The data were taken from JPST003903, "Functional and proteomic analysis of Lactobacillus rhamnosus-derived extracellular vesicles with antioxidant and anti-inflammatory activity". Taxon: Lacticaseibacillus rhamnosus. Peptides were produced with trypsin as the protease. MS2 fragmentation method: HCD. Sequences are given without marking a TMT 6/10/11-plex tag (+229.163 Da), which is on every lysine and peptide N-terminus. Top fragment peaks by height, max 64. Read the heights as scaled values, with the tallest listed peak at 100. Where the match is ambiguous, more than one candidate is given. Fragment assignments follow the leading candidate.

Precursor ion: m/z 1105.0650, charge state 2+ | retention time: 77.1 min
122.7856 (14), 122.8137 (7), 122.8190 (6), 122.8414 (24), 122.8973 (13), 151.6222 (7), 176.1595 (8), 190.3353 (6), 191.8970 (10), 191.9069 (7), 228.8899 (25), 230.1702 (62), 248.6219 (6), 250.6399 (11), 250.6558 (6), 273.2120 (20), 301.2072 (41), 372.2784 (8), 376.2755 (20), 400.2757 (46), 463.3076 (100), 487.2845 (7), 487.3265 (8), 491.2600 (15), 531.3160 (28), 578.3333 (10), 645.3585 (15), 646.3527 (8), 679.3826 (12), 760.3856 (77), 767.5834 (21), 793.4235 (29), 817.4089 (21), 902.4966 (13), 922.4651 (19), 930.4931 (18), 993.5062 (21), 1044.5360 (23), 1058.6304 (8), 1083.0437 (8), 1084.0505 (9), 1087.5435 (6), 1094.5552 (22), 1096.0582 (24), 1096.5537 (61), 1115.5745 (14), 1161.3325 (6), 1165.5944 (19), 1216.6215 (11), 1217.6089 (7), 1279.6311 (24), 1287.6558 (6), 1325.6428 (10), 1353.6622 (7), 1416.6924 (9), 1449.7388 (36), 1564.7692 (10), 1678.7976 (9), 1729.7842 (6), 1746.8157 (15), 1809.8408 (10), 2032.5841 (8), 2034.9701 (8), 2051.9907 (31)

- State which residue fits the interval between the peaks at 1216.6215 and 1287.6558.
  The match is alanine (A): gap 71.0343, residue mass 71.0371.

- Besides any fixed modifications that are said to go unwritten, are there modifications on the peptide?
  Yes. Present: deamidation on N5.

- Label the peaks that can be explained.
  376.2755 -> y1; 463.3076 -> y2; 578.3333 -> y3; 679.3826 -> y4; 793.4235 -> y5; 922.4651 -> y6; 993.5062 -> y7; 1094.5552 -> y8; 1165.5944 -> y9; 1279.6311 -> y10; 1449.7388 -> y12; 1564.7692 -> y13; 1678.7976 -> y14; 1809.8408 -> y15; 301.2072 -> b1; 400.2757 -> b2; 531.3160 -> b3; 645.3585 -> b4; 760.3856 -> b5; 817.4089 -> b6; 930.4931 -> b7; 1044.5360 -> b8; 1115.5745 -> b9; 1216.6215 -> b10; 1287.6558 -> b11; 1416.6924 -> b12; 1746.8157 -> b15; 1729.7842 -> b15-NH3; 273.2120 -> a1; 372.2784 -> a2; 902.4966 -> a7; 1096.0582 -> prec-H2O^2; 1096.5537 -> prec-NH3^2; 230.1702 -> cleaved tag

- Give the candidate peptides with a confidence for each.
  AVMNN[Deamidated]GINATAENTDSK
Probability correct: 0.99